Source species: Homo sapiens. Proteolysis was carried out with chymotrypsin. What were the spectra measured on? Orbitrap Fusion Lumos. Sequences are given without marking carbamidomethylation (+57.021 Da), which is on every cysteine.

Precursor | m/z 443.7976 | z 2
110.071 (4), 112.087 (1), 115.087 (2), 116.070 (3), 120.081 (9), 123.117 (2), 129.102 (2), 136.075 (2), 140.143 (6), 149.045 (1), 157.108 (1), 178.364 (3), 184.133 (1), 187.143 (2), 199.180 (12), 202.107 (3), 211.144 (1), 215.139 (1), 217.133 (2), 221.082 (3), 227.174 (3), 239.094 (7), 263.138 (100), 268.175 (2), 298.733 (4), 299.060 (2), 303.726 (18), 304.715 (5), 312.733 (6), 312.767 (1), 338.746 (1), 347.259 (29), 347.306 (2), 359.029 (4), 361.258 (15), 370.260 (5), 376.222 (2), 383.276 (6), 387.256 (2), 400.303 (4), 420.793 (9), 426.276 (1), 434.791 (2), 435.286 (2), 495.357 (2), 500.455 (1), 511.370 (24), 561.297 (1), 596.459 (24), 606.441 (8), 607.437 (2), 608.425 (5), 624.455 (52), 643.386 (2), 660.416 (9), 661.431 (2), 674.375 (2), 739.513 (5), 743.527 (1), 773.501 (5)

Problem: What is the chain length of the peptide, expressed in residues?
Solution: Residues: 7.

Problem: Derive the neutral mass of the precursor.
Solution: 885.581 Da [(m/z − 1.00728) × 2].

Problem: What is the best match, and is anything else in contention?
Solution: LIRKLPF, probability 0.98

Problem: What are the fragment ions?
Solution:
m/z 112.09: Imm-R-NH3
m/z 120.08: Imm-F
m/z 199.18: a2
m/z 211.14: LP internal
m/z 227.17: b2
m/z 263.14: y2
m/z 303.73: b5-H2O++
m/z 312.73: b5++
m/z 361.26: b6++
m/z 376.22: y3
m/z 383.28: b3
m/z 387.26: y6++
m/z 434.79: precursor-H2O++
m/z 435.29: precursor-NH3++
m/z 511.37: b4
m/z 596.46: a5
m/z 606.44: b5-H2O
m/z 624.46: b5
m/z 643.39: y5-NH3
m/z 660.42: y5
m/z 773.50: y6